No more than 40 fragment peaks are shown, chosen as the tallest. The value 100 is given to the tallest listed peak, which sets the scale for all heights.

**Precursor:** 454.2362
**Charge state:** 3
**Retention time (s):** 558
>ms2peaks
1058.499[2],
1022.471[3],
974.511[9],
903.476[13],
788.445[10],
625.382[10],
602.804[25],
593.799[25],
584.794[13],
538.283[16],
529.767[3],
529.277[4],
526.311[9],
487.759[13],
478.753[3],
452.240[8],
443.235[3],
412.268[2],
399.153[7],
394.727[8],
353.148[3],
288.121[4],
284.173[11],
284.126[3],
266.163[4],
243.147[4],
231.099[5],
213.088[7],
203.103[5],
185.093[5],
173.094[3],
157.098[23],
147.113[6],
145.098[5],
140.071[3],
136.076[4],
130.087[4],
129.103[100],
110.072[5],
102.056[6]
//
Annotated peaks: 147.113 [y1 +K], 284.173 [y2 +H], 412.268 [y3 +K], 526.311 [y4 +N], 625.382 [y5 +V], 788.445 [y6 +Y], 394.727 [y6++], 903.476 [y7 +D], 452.240 [y7++], 974.511 [y8 +A], 487.759 [y8++], 538.283 [y9++ +T], 602.804 [y10++ +E], 157.098 [b2 +GV], 130.087 [y1-NH3], 266.163 [y2-H2O], 443.235 [y7-H2O++], 478.753 [y8-H2O++], 529.277 [y9-H2O++], 529.767 [y9-NH3++], 593.799 [y10-H2O++], 129.103 [a2], 145.098 [TA-CO internal], 173.094 [TA internal], 203.103 [ET-CO internal], 213.088 [ET-H2O internal], 231.099 [ET internal], 243.147 [NK internal], 288.121 [TAD internal], 102.056 [imm E], 110.072 [imm H], 136.076 [imm Y]
Possible sequences:
1) GVETADYVNKHK	0.99
Precursor error: +6.2 ppm
Intensity explained: 90%
Bonds covered: 10 of 11
Protein's organism: Methanococcus maripaludis
Residues whose order the peaks leave open: G1-V2

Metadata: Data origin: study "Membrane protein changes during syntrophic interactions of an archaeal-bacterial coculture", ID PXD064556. Species listed for the study: Nitratidesulfovibrio vulgaris str. Hildenborough and Methanococcus maripaludis S2. The sample: material: whole cells; medium: CCMA medium, anaerobic, 37 °C; time: stationary phase. Protease for the digest: trypsin. Acquisition: HCD on Orbitrap Exploris 480.